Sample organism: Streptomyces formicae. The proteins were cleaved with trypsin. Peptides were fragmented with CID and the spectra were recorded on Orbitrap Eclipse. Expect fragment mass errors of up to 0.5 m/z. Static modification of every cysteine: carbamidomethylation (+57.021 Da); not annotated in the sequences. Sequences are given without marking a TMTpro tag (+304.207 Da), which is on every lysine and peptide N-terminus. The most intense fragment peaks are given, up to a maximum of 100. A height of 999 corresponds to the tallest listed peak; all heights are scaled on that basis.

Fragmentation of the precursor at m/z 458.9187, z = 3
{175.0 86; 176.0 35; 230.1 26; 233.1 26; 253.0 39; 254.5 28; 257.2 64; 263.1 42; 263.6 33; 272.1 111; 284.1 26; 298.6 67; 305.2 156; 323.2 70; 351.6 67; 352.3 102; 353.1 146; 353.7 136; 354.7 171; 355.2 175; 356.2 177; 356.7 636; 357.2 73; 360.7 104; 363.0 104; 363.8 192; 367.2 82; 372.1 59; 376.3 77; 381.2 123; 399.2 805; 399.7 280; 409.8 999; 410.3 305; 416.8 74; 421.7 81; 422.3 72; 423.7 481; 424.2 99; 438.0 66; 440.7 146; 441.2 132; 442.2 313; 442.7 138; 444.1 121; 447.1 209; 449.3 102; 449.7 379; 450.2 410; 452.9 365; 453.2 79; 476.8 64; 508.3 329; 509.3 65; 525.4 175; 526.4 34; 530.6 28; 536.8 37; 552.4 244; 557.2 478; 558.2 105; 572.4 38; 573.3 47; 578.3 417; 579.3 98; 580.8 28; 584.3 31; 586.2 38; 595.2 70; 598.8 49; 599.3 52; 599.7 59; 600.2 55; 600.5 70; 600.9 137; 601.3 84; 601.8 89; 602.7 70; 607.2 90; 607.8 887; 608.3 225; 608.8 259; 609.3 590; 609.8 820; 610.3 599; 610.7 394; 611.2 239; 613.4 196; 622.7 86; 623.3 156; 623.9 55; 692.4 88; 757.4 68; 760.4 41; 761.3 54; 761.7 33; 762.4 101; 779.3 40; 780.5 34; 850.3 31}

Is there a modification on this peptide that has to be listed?
No modifications to list.

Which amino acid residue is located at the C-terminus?
Arginine, written R.

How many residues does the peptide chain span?
A total of 11 residues.

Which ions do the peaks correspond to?
175.0 y1, 272.1 y2, 525.4 y4, 399.2 y8(2+), 449.3 b2, 578.3 b3, 692.4 b5, 850.3 b7, 552.4 b9(2+), 600.9 b10(2+), 410.3 y3-18, 452.9 p-18(3+), 526.4 y4+i, 579.3 b3+i

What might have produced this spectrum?
SGEGGSAPRPR [confident]

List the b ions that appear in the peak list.
b2, b3, b5, b7, b9 and b10.